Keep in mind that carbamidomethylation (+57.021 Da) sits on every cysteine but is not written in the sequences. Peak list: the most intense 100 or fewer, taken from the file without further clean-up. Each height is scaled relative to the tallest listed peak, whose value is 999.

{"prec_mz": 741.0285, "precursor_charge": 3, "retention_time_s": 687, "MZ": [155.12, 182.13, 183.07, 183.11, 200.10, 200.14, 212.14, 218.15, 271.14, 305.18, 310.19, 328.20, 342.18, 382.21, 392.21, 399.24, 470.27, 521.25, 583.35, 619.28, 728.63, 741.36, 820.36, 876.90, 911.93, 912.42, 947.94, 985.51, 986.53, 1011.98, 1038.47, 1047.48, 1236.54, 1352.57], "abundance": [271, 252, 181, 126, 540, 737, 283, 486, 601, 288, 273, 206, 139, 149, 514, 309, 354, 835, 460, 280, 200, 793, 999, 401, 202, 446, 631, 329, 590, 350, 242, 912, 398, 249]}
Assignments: y2 218.15 | y3 305.18 | y4 392.21 | y5 521.25 | y11 1236.54 | y17^2 911.93 | b2 200.14 | b3 328.20 | b4 399.24 | b5 470.27 | b6 583.35 | b10 985.51 | y20-NH3^2 1038.47 | b2-H2O 182.13 | b2-NH3 183.11 | b3-H2O 310.19 | b4-NH3 382.21 | internal AQ 200.10 | internal AQA 271.14 | internal AQAA 342.18
Call: KAQAALSSLDSNNREDESSAK (confidence 0.99)
Error: +0.8 ppm; Cleavages seen: 10 of 20; Protein's organism: Sordaria macrospora; Stretches of unproven order: K1-A2, S7-D10, S11-D16, A20-K21

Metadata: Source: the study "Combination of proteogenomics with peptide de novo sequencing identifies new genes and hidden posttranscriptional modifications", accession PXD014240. Sample from Sordaria macrospora. Conditions of this sample: strain: R19027 (wild type); genotype: wild type; genome: PRJNA391581; material: mycelium; time: 7 days; medium: BMM liquid medium; method: trypsin digestion, pH 8. Proteins were subjected to digestion with trypsin.